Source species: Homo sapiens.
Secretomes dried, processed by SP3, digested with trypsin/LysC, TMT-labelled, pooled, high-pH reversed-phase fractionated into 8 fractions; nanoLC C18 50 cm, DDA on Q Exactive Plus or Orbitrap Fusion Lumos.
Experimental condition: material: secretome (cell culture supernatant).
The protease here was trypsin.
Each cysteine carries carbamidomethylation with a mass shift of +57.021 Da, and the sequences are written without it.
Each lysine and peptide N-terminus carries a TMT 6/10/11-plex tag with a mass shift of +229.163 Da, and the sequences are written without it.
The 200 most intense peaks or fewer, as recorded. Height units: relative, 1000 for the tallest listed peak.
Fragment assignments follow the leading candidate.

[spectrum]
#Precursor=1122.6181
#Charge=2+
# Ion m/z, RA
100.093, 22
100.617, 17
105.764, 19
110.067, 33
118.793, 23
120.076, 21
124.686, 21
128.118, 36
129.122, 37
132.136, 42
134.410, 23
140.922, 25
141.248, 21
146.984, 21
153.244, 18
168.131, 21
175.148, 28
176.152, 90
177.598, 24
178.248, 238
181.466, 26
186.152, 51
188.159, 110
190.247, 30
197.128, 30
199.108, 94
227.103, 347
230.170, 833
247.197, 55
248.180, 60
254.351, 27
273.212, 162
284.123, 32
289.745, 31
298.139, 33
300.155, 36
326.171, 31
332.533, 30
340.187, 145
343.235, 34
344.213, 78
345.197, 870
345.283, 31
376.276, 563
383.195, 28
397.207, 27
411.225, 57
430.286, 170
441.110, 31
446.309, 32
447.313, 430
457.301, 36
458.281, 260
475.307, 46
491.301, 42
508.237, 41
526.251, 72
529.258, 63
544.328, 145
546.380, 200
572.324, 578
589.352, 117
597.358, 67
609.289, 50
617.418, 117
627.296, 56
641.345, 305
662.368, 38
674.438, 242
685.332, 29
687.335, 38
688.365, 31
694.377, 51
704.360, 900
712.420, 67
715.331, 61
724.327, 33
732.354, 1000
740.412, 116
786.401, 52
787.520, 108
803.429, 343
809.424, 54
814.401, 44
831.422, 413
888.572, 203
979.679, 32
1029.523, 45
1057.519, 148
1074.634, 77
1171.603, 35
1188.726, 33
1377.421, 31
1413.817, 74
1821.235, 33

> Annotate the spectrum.
- 376.276: y1 +K
- 447.313: y2 +A
- 546.380: y3 +V
- 617.418: y4 +A
- 674.438: y5 +G
- 787.520: y6 +L
- 888.572: y7 +T
- 1074.634: y9 +AD
- 1413.817: y12 +PEI
- 345.197: b1 +D
- 458.281: b2 +L
- 572.324: b3 +N
- 732.354: b4 +C
- 831.422: b5 +V
- 1057.519: b7 +PE
- 715.331: b4-NH3
- 814.401: b5-NH3
- 430.286: a2
- 544.328: a3
- 704.360: a4
- 803.429: a5
- 1029.523: a7
- 197.128: internal-VP
- 199.108: internal-PE-CO
- 227.103: internal-PE
- 300.155: internal-IAD
- 326.171: internal-VPE
- 340.187: internal-PEI
- 411.225: internal-PEIA
- 526.251: internal-PEIAD
- 627.296: internal-PEIADT
- 230.170: intact tag

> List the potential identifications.
DLNCVPEIADTLGAVAK (prob. 99%)

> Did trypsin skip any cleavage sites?
None present.

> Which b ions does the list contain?
b1, b2, b3, b4, b5 and b7.

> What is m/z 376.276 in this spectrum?
At m/z 376.276: y1, corresponding to the last residue (K), charge 1+.